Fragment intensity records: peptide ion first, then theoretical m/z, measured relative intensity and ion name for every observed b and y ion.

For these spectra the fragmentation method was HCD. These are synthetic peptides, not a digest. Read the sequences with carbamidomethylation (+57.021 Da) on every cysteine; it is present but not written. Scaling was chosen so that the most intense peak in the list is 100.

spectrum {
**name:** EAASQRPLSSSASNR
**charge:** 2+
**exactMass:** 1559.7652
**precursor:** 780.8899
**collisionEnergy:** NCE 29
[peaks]
#1 175.119 43 [y1]
#2 201.087 7 [b2]
#3 289.162 3 [y2]
#4 376.194 3 [y3]
#5 534.263 3 [y5]
#6 621.295 7 [y6]
#7 643.316 33 [b6]
#8 645.331 3 [y12^2]
#9 708.327 5 [y7]
#10 716.369 100 [y14^2]
#11 740.369 30 [b7]
#12 918.464 89 [y9]
#13 1185.586 15 [b12]
#14 1272.618 15 [b13]
#15 1386.661 18 [b14]
}

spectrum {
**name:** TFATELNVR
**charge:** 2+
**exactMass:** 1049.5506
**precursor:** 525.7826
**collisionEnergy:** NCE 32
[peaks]
#1 175.119 7 [y1]
#2 249.123 51 [b2]
#3 274.187 3 [y2]
#4 320.160 9 [b3]
#5 366.206 1 [y6^2]
#6 388.230 7 [y3]
#7 501.314 21 [y4]
#8 630.357 18 [y5]
#9 731.405 43 [y6]
#10 802.442 100 [y7]
#11 949.510 3 [y8]
}

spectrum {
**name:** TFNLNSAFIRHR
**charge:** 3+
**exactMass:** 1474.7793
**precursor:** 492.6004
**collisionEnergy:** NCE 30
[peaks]
#1 175.119 9 [y1]
#2 249.123 8 [b2]
#3 312.178 2 [y2]
#4 363.166 3 [b3]
#5 443.754 6 [y7^2]
#6 500.775 15 [y8^2]
#7 557.317 23 [y9^2]
#8 614.339 100 [y10^2]
#9 687.873 11 [y11^2]
}

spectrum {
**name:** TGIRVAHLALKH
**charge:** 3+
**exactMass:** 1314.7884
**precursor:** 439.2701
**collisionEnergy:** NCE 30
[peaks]
#1 156.077 100 [y1]
#2 159.076 2 [b2]
#3 284.172 8 [y2]
#4 291.192 6 [y5^2]
#5 299.687 2 [b6^2]
#6 359.722 6 [y6^2]
#7 368.217 56 [b7^2]
#8 395.240 2 [y7^2]
#9 397.256 6 [y3]
#10 424.759 30 [b8^2]
#11 428.262 4 [b4]
#12 460.277 48 [b9^2]
#13 468.293 24 [y4]
#14 516.819 11 [b10^2]
#15 527.330 2 [b5]
#16 579.367 2 [y10^2]
#17 580.867 12 [b11^2]
#18 581.377 22 [y5]
#19 598.367 32 [b6]
#20 607.878 4 [y11^2]
#21 735.426 32 [b7]
#22 848.510 3 [b8]
#23 919.547 8 [b9]
#24 1032.631 5 [b10]
}

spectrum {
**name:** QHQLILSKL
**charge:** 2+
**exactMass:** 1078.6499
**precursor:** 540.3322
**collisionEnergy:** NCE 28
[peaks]
#1 132.102 83 [y1]
#2 260.197 94 [y2]
#3 266.125 58 [b2]
#4 347.229 89 [y3]
#5 394.183 43 [b3]
#6 460.313 96 [y4]
#7 474.785 40 [b8^2]
#8 476.303 68 [y8^2]
#9 573.397 64 [y5]
#10 620.352 68 [b5]
#11 686.481 79 [y6]
#12 733.436 79 [b6]
#13 814.540 100 [y7]
#14 820.468 42 [b7]
}

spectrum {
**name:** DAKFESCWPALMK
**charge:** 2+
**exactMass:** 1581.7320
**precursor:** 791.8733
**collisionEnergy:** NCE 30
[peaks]
#1 147.113 50 [y1]
#2 187.071 11 [b2]
#3 278.153 51 [y2]
#4 315.166 23 [b3]
#5 391.237 26 [y3]
#6 462.235 47 [b4]
#7 559.327 100 [y5]
#8 561.240 7 [b9^2]
#9 591.277 24 [b5]
#10 596.758 8 [b10^2]
#11 678.309 5 [b6]
#12 698.841 57 [y11^2]
#13 734.360 36 [y12^2]
#14 745.407 23 [y6]
#15 838.340 16 [b7]
#16 905.437 16 [y7]
#17 992.469 57 [y8]
#18 1024.419 21 [b8]
#19 1121.512 58 [y9]
#20 1192.509 13 [b10]
#21 1268.580 58 [y10]
#22 1305.593 6 [b11]
}

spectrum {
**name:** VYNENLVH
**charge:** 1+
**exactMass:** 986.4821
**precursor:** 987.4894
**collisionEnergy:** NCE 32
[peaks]
#1 156.077 100 [y1]
#2 255.145 46 [y2]
#3 263.139 22 [b2]
#4 368.229 15 [y3]
#5 377.182 28 [b3]
#6 482.272 12 [y4]
#7 506.225 22 [b4]
#8 611.315 7 [y5]
#9 620.267 38 [b5]
#10 725.358 8 [y6]
#11 733.352 63 [b6]
#12 832.420 6 [b7]
}

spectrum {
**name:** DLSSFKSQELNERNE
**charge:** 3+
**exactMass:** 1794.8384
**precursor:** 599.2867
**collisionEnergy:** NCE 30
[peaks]
#1 148.060 2 [y1]
#2 229.118 40 [b2]
#3 262.103 1 [y2]
#4 316.150 7 [b3]
#5 387.691 2 [y6^2]
#6 418.204 8 [y3]
#7 547.247 10 [y4]
#8 623.805 14 [y10^2]
#9 661.290 34 [y5]
#10 697.339 14 [y11^2]
#11 740.855 22 [y12^2]
#12 774.374 15 [y6]
#13 784.371 100 [y13^2]
#14 893.436 1 [b8]
#15 903.417 8 [y7]
#16 1022.479 5 [b9]
#17 1031.475 5 [y8]
#18 1118.507 17 [y9]
#19 1246.602 2 [y10]
}

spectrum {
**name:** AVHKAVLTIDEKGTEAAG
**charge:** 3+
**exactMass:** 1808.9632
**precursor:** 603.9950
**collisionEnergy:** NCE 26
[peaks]
#1 147.076 45 [y2]
#2 171.113 6 [b2]
#3 218.114 4 [y3]
#4 303.690 2 [b6^2]
#5 308.172 12 [b3]
#6 360.232 14 [b7^2]
#7 410.756 22 [b8^2]
#8 436.267 8 [b4]
#9 467.298 10 [b9^2]
#10 495.741 2 [y10^2]
#11 507.304 6 [b5]
#12 524.811 16 [b10^2]
#13 589.332 6 [b11^2]
#14 606.372 16 [b6]
#15 633.320 4 [y7]
#16 653.380 6 [b12^2]
#17 681.891 4 [b13^2]
#18 719.456 24 [b7]
#19 732.414 10 [b14^2]
#20 762.363 8 [y8]
#21 796.936 35 [b15^2]
#22 820.504 22 [b8]
#23 832.454 100 [b16^2]
#24 867.973 4 [b17^2]
#25 877.390 31 [y9]
#26 933.588 8 [b9]
#27 990.474 12 [y10]
#28 1048.615 6 [b10]
#29 1091.521 8 [y11]
#30 1177.658 4 [b11]
}

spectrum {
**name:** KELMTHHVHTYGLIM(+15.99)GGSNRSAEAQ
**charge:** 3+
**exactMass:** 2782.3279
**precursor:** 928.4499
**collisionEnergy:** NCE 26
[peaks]
#1 147.076 36 [y1]
#2 218.114 18 [y2]
#3 258.145 8 [b2]
#4 371.229 9 [b3]
#5 502.269 10 [b4]
#6 557.285 28 [b9^2]
#7 562.243 7 [y11^2]
#8 603.317 7 [b5]
#9 607.809 9 [b10^2]
#10 661.326 7 [y6]
#11 675.328 11 [y13^2]
#12 689.340 22 [b11^2]
#13 717.851 39 [b12^2]
#14 740.376 11 [b6]
#15 774.393 100 [b13^2]
#16 775.369 16 [y7]
#17 830.935 78 [b14^2]
#18 877.435 8 [b7]
#19 904.453 66 [b15^2]
#20 919.423 39 [y9]
#21 932.964 9 [b16^2]
#22 953.957 8 [y18^2]
#23 976.444 83 [y10]
#24 1022.487 18 [y19^2]
#25 1123.480 52 [y11]
#26 1141.540 15 [y21^2]
#27 1207.060 8 [y22^2]
#28 1236.564 26 [y12]
#29 1319.137 11 [b24^2]
#30 1406.669 9 [y14]
}

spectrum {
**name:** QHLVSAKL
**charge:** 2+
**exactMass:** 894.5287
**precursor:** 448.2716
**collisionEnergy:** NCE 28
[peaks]
#1 132.102 32 [y1]
#2 260.197 66 [y2]
#3 266.125 39 [b2]
#4 331.234 19 [y3]
#5 379.209 31 [b3]
#6 382.724 64 [b7^2]
#7 384.242 37 [y7^2]
#8 418.266 85 [y4]
#9 478.277 12 [b4]
#10 517.334 75 [y5]
#11 565.309 8 [b5]
#12 630.419 100 [y6]
#13 636.346 31 [b6]
#14 764.441 10 [b7]
#15 767.477 8 [y7]
}

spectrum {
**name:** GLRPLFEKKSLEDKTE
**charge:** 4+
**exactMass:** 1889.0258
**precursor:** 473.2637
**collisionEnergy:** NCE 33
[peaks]
#1 148.060 35 [y1]
#2 164.111 9 [b3^2]
#3 171.113 8 [b2]
#4 212.637 2 [b4^2]
#5 249.108 26 [y2]
#6 269.179 5 [b5^2]
#7 327.214 63 [b3]
#8 342.713 5 [b6^2]
#9 359.864 1 [y9^3]
#10 367.682 1 [y6^2]
#11 377.203 15 [y3]
#12 386.233 4 [b10^3]
#13 402.879 1 [y10^3]
#14 407.235 3 [b7^2]
#15 423.927 1 [b11^3]
#16 424.267 13 [b4]
#17 451.901 12 [y11^3]
#18 466.942 2 [b12^3]
#19 475.245 7 [y8^2]
#20 492.230 24 [y4]
#21 505.284 5 [b13^3]
#22 521.947 3 [y13^3]
#23 535.329 9 [b9^2]
#24 537.351 100 [b5]
#25 539.293 22 [y9^2]
#26 547.982 6 [b14^3]
#27 573.981 13 [y14^3]
#28 578.846 12 [b10^2]
#29 581.665 5 [b15^3]
#30 603.814 22 [y10^2]
#31 611.675 2 [y15^3]
#32 621.273 16 [y5]
#33 635.388 5 [b11^2]
#34 677.348 17 [y11^2]
#35 684.419 18 [b6]
#36 699.909 3 [b12^2]
#37 733.891 2 [y12^2]
#38 734.357 4 [y6]
#39 757.422 6 [b13^2]
#40 813.462 12 [b7]
#41 821.389 9 [y7]
#42 941.557 7 [b8]
#43 949.484 7 [y8]
#44 1077.579 1 [y9]
}

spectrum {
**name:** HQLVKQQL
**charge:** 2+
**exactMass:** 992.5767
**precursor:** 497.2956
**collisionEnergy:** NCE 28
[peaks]
#1 132.102 6 [y1]
#2 260.160 22 [y2]
#3 266.125 100 [b2]
#4 367.719 14 [b6^2]
#5 379.209 30 [b3]
#6 388.219 15 [y3]
#7 428.766 6 [y7^2]
#8 431.748 42 [b7^2]
#9 478.277 90 [b4]
#10 516.314 37 [y4]
#11 606.372 25 [b5]
#12 615.382 30 [y5]
#13 728.466 80 [y6]
#14 734.431 20 [b6]
#15 856.525 44 [y7]
}

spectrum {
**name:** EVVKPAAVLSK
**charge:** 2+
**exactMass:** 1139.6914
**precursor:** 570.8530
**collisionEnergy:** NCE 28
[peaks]
#1 147.113 10 [y1]
#2 229.118 29 [b2]
#3 234.145 26 [y2]
#4 328.187 9 [b3]
#5 343.216 2 [y7^2]
#6 347.229 10 [y3]
#7 407.263 11 [y8^2]
#8 446.297 2 [y4]
#9 456.797 15 [y9^2]
#10 506.332 6 [y10^2]
#11 517.334 1 [y5]
#12 553.334 4 [b5]
#13 588.372 2 [y6]
#14 685.424 100 [y7]
#15 695.409 4 [b7]
#16 794.477 12 [b8]
#17 813.519 26 [y8]
#18 907.561 9 [b9]
#19 912.588 20 [y9]
#20 994.593 6 [b10]
}